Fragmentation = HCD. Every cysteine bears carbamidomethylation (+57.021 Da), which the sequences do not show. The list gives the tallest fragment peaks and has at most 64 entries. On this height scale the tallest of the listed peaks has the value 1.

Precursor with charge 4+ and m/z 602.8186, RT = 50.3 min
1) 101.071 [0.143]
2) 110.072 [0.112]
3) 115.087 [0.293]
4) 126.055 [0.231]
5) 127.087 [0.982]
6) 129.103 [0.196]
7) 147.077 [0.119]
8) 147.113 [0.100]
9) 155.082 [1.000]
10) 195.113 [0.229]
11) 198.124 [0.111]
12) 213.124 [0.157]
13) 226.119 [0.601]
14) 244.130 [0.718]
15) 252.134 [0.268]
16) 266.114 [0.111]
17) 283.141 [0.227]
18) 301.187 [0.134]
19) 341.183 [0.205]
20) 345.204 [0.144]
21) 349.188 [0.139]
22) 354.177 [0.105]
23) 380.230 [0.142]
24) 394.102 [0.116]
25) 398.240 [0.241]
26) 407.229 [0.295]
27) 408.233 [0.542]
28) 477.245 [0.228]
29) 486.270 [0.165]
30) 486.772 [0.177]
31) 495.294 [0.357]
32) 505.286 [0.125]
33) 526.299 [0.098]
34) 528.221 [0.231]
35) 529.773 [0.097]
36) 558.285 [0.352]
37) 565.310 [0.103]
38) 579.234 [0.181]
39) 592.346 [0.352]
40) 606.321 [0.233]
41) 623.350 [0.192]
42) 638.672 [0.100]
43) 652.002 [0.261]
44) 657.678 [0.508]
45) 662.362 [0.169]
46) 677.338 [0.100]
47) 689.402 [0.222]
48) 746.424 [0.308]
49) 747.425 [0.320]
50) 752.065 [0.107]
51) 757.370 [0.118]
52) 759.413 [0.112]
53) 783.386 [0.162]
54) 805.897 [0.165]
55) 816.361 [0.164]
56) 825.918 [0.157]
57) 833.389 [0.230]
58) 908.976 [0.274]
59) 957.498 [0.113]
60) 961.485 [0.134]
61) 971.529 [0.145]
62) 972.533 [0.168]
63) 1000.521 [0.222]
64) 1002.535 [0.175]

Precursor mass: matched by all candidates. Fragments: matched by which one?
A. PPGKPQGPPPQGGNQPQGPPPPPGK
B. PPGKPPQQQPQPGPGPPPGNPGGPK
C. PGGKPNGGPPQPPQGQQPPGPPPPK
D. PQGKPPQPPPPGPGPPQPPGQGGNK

A
b and y ions matched: 15 for A, 6 for B, 7 for C and 4 for D.

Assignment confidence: 99%
Peak annotations:
101.07 → immonium Q
129.10 → y1-18
147.11 → y1
195.11 → b2
252.13 → b3
283.14 → PQG internal
301.19 → y3
345.20 → y7^2+
349.19 → GPPP internal
354.18 → QPQ internal
380.23 → b4
398.24 → y4
477.25 → PQGPP internal
486.27 → y10^2+
486.77 → y10^2+ 13C
495.29 → y5
565.31 → PGKPQG internal
592.35 → y6
662.36 → b7
689.40 → y7
746.42 → y8
759.41 → b8
971.53 → y10
972.53 → y10 13C